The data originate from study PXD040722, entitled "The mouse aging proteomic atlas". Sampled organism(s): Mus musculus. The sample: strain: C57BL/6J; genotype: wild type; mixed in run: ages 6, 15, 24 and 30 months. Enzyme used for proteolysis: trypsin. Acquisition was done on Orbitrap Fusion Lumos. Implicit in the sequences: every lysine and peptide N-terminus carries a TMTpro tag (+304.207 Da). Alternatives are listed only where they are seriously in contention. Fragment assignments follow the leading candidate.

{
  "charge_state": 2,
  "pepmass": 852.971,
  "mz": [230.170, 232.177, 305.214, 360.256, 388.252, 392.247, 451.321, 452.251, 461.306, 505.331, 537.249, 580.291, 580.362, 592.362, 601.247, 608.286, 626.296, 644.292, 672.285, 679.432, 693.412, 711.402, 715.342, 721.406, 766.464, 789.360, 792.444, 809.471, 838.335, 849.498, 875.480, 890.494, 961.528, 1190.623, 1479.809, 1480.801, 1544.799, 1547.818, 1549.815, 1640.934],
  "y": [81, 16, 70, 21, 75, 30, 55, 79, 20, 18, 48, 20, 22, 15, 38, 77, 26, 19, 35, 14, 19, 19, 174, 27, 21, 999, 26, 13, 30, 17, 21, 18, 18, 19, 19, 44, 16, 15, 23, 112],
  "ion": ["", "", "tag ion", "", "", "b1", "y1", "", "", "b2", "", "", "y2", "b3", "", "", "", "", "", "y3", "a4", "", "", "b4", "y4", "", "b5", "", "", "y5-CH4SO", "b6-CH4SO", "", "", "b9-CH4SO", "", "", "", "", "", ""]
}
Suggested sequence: SLSEAM[Oxidation]SVEK 90%
Modifications: oxidation on M6 | Molecular formula: C60[13C]14H127N13[15N]4O25S | Intensity explained: 15% | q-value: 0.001 | Protein's organism: Mus musculus | Measured neutral mass: 1703.927 Da | Order not fixed by the main ion series: none